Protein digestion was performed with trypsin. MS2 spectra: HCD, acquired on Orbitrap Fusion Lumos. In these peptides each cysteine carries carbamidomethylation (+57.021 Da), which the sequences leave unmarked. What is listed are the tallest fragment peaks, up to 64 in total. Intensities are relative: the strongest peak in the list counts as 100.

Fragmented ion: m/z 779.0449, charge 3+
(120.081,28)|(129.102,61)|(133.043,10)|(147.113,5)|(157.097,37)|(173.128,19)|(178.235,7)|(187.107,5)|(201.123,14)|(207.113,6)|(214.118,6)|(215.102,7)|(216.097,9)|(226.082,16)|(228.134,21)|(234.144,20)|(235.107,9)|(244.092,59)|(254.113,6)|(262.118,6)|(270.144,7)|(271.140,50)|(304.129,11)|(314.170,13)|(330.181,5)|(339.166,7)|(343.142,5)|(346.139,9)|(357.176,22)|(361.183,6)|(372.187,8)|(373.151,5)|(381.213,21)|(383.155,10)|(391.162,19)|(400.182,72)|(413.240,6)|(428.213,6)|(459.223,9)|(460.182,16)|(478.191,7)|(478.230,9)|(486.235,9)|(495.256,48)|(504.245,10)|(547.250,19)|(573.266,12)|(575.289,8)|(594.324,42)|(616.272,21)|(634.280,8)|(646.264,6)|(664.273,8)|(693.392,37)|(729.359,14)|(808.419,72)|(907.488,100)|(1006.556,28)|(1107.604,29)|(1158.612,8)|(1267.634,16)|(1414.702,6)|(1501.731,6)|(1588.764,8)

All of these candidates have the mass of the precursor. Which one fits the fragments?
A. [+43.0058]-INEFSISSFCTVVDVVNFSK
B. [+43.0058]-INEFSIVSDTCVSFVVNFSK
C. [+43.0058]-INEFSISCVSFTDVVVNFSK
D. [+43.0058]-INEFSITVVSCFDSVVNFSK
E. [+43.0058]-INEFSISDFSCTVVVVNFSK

Answer: A

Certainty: 85%
Annotated peaks: 120.081 = immonium F | 129.102 = a(1) | 133.043 = immonium C(cam) | 147.113 = y(1) | 157.097 = b(1) | 173.128 = int. SI-CO | 187.107 = int. VD-CO | 201.123 = int. SI | 207.113 = int. FS-CO | 214.118 = int. VN | 215.102 = int. VD | 216.097 = int. NE-CO | 226.082 = int. NE-H2O | 234.144 = y(2) | 235.107 = int. FS | 244.092 = int. NE | 254.113 = b(2)-NH3 | 262.118 = int. NF | 271.140 = b(2) | 314.170 = int. VVD | 372.187 = a(3) | 373.151 = int. NEF-H2O | 381.213 = y(3) | 383.155 = b(3)-NH3 | 391.162 = int. NEF | 400.182 = b(3) | 413.240 = int. VVDV | 428.213 = int. DVVN | 478.191 = int. NEFS | 478.230 = y(4)-NH3 | 495.256 = y(4) | 547.250 = b(4) | 594.324 = y(5) | 616.272 = b(5)-H2O | 634.280 = b(5) | 693.392 = y(6) | 729.359 = b(6)-H2O | 808.419 = y(7) | 907.488 = y(8) | 1006.556 = y(9) | 1107.604 = y(10) | 1267.634 = y(11) | 1414.702 = y(12) | 1501.731 = y(13) | 1588.764 = y(14)